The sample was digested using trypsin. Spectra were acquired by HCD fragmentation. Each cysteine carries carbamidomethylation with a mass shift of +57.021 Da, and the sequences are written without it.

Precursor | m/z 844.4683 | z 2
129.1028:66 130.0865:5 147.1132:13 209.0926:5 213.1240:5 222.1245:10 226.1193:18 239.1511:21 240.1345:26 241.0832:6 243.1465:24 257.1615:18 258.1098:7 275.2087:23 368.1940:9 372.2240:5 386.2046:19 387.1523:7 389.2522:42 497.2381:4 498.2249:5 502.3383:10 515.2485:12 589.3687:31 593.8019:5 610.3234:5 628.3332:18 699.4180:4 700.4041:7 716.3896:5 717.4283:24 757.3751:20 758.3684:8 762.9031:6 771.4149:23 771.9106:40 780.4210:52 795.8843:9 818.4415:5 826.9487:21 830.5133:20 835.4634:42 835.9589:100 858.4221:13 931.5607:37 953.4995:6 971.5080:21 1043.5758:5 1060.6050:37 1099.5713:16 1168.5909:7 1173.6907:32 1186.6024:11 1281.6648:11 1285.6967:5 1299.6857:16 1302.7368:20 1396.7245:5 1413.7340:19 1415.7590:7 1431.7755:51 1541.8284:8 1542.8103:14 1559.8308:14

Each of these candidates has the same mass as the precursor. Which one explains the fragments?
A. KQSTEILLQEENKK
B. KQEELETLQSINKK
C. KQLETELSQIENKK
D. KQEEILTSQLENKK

The answer is KQEELETLQSINKK, option B.

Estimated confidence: firm, 99%
Assignments:
mz,ion
835.96,p-NH3(2+)
129.10,y(1)-H2O
780.42,y(13)(2+)
1431.78,y(12)
389.25,y(3)
835.46,p-H2O(2+)
771.91,y(13)-NH3(2+)
931.56,y(8)
1060.61,y(9)
1173.69,y(10)
589.37,y(5)
240.13,b(2)-NH3
243.15,int(NK)
717.43,y(6)
771.41,b(13)(2+)
275.21,y(2)
239.15,b(2)-H2O
971.51,b(8)
757.38,b(6)
1302.74,y(11)
830.51,y(7)
386.20,b(3)
1413.73,b(12)
628.33,b(5)
257.16,b(2)
1099.57,b(9)
1299.69,b(11)
1559.83,y(13)
1542.81,y(13)-NH3
858.42,b(7)
147.11,y(1)
515.25,b(4)
1186.60,b(10)
1281.66,b(11)-H2O
502.34,y(4)
368.19,b(3)-H2O
1541.83,b(13)
387.15,int(QEE)
700.40,y(6)-NH3
1168.59,b(10)-H2O
258.11,int(QE)
762.90,b(13)-NH3(2+)
953.50,b(8)-H2O
1285.70,y(11)-NH3
372.22,y(3)-NH3
716.39,y(12)(2+)
130.09,y(1)-NH3
498.22,b(4)-NH3
610.32,b(5)-H2O
1043.58,y(9)-NH3
593.80,b(10)(2+)
699.42,y(6)-H2O
497.24,b(4)-H2O